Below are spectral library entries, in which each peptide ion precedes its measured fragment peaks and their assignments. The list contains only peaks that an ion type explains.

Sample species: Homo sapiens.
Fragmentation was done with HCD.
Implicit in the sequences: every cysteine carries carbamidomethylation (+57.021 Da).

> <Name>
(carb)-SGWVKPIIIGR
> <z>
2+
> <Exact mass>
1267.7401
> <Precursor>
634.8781
Product m/z|Height|annotation
158.0928|21|y1-NH3
159.0919|567|immonium W
170.0560|17|b2-H2O
175.1192|74|y1
183.1490|27|int(PI-CO)
211.1441|50|int(PI)
215.1139|18|y2-NH3
216.1132|28|int(GW-CO)
227.1754|16|int(II)
228.1708|74|int(VK)
232.1406|40|y2
244.1084|97|int(GW)
258.1602|24|int(WV-CO)
286.1552|14|int(WV)
324.2290|49|int(PII)
328.1983|21|y3-NH3
334.7265|59|y6²⁺
339.2389|19|int(KPI)
345.2246|46|y3
346.1511|246|a3
374.1463|217|b3
398.7740|66|y7²⁺
452.3232|24|int(KPII)
458.3090|68|y4
473.2139|27|b4
541.3489|17|y9²⁺
571.3918|43|y5
651.4182|27|y6-NH3
668.4460|999|y6
779.5123|27|y7-NH3
796.5410|385|y7
895.6091|250|y8
1081.6909|17|y9
1138.7179|14|y10
END
Probability correct: 0.99